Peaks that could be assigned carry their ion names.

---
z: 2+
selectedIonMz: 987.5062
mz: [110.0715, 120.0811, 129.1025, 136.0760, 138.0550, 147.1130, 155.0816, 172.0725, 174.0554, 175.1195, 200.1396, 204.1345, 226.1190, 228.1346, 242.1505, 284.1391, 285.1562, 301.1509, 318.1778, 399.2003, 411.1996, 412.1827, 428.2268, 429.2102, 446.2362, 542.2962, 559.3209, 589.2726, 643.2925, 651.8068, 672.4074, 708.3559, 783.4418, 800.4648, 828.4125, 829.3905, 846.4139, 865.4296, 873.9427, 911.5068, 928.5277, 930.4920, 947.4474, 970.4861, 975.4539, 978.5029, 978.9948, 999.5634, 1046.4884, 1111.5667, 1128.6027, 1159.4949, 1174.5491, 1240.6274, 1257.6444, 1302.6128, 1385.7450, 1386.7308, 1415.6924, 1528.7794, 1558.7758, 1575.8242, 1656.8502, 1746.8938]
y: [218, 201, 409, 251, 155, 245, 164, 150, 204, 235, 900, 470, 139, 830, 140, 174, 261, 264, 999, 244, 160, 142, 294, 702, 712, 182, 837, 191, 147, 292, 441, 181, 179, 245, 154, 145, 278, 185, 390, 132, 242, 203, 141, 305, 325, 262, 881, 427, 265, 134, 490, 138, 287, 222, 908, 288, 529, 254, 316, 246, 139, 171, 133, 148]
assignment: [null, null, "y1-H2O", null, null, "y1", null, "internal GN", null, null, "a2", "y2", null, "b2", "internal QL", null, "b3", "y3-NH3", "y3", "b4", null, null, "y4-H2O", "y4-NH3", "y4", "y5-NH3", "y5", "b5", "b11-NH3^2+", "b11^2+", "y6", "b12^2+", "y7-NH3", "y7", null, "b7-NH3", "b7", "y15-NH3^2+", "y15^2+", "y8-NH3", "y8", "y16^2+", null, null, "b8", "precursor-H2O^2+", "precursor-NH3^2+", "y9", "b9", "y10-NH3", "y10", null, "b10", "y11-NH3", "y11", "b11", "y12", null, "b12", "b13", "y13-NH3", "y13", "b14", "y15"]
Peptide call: NLGNW[Trp->Kynurenin]KEEAQQLLQNGK - 90%
Mass error: +0.6 ppm | Share of listed intensity explained: 85% | Species: Homo sapiens | Residues whose order the peaks leave open: none

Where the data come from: The sample is from Homo sapiens. Conditions of this sample: material: integrin adhesion complexes from keratinocytes; time: 72 h culture; extract: DTBP-crosslinked integrin adhesion complex isolation, in-gel trypsin digestion. Cleaved with trypsin. Data acquired on Q Exactive HF.